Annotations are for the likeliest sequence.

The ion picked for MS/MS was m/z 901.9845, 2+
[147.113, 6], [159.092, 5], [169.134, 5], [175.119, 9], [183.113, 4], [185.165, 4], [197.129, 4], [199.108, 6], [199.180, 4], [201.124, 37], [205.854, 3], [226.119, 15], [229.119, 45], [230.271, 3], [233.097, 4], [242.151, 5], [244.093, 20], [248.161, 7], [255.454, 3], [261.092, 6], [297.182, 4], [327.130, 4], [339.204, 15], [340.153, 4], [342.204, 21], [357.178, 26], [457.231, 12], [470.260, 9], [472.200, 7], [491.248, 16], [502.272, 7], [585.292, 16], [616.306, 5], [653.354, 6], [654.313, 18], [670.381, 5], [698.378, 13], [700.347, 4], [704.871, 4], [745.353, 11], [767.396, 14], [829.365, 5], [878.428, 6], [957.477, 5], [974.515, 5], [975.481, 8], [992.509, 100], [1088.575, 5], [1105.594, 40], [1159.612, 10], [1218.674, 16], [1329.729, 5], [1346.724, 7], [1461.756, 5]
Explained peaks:
mz,ion
147.11,y1
201.12,a2
226.12,PQ internal
229.12,b2
242.15,QI internal
244.09,DQ internal
248.16,y2
339.20,LPQ internal
342.20,b3
357.18,LDQ internal
457.23,b4
470.26,LLDQ internal
491.25,y4
502.27,PQLY internal
585.29,b5
616.31,PQLYN internal
654.31,y5
670.38,a6
698.38,b6
745.35,PQLYNE internal
767.40,y6
878.43,y7-NH3
975.48,y8-NH3
992.51,y8
1088.58,y9-NH3
1105.59,y9
1218.67,y10
1346.72,y11
1461.76,y12
First choice: DLLDQILPQLYNETK - 0.99
Chemical formula: C81H131N19O27
Share of listed intensity explained: 81%
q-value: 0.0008
Measured neutral mass: 1801.954 Da
Order not shown by the fragments: D1-L2, P8-Q9, N12-E13

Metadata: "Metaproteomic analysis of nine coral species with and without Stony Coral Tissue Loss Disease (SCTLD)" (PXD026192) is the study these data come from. Sample details: organism: Pseudodiploria strigosa; material: coral nubbin (tissue with skeleton). The digesting enzyme was trypsin. Source instrument: Orbitrap Fusion Lumos.